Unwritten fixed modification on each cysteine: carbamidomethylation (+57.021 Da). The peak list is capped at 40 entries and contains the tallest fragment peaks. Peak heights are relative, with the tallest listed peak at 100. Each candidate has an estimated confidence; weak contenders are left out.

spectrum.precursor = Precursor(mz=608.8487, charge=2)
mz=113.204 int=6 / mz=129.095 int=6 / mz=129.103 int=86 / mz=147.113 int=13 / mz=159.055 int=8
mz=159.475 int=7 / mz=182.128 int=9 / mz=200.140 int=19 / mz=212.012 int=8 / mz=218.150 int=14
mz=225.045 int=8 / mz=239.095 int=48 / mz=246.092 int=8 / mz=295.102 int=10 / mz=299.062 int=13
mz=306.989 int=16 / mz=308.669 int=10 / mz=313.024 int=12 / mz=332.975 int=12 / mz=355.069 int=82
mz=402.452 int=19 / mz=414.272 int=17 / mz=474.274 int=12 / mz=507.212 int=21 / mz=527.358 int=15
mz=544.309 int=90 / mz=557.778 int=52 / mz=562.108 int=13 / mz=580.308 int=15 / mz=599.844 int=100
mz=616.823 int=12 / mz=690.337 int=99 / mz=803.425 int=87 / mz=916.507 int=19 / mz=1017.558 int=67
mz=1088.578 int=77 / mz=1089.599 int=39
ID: KATIISEQQAK 99%
Modified residues: none; Formula: C52H93N15O18; Calculated mass: 1215.6823 Da; Cleavages seen: 6 of 10
Assigned peaks: 129.103 is y1-H2O, 147.113 is y1, 182.128 is b2-H2O, 200.140 is b2, 218.150 is y2, 414.272 is b4, 527.358 is b5, 599.844 is p-H2O^2, 690.337 is y6, 803.425 is y7, 916.507 is y8, 1017.558 is y9

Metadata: Sample species: Homo sapiens. These are HCD spectra.